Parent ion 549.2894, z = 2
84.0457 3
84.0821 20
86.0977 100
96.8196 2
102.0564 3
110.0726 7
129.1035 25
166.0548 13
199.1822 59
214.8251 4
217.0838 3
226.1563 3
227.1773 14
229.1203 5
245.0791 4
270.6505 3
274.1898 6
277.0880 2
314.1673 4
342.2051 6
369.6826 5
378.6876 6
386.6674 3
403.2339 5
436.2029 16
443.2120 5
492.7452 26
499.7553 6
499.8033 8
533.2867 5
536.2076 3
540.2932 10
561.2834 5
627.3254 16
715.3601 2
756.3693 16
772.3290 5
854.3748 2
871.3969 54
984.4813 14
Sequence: ILDESHERV, probability 99%
Calculated mass: 1096.5513 Da | Error: +11.8 ppm | Matched intensity: 78% | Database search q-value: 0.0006 | From protein: U6 snRNA-associated Sm-like protein LSm8 (LSM8, O95777) | Neutral mass: 1096.564 Da
Fragment assignments:
- 274.1898: y2
- 403.2339: y3
- 540.2932: y4
- 270.6505: y4(2+)
- 627.3254: y5
- 314.1673: y5(2+)
- 756.3693: y6
- 378.6876: y6(2+)
- 871.3969: y7
- 436.2029: y7(2+)
- 984.4813: y8
- 492.7452: y8(2+)
- 227.1773: b2
- 342.2051: b3
- 369.6826: y6-H2O(2+)
- 854.3748: y7-NH3
- 199.1822: a2
- 217.0838: int(ES)
- 229.1203: int(LD)
- 245.0791: int(DE)
- 84.0457: E-H2O immonium
- 86.0977: L/I immonium
- 102.0564: E immonium
- 110.0726: H immonium

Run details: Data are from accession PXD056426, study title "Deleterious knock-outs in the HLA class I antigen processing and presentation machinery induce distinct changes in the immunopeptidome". Taxonomy: Homo sapiens. The study examines how knocking out single genes of the HLA class I antigen processing and presentation machinery (B2M, TAP1, TAP2, TAPBP, IRF2, PDIA3, ERAP1, GANAB, SPPL3, CANX, CALR) in isogenic HAP1 cells changes the presented immunopeptidome compared with wild type cells. Three biological replicates per clone were immunoprecipitated for HLA-I peptides and measured by DDA and DIA, alongside shotgun proteomics. The sample: strain: HAP1; material: cultured cells; extract: HLA class I immunopeptides (W6/32 immunoprecipitation). These peptides were analyzed without prior protease digestion. The spectra come from Q Exactive HF, and fragmentation was by HCD.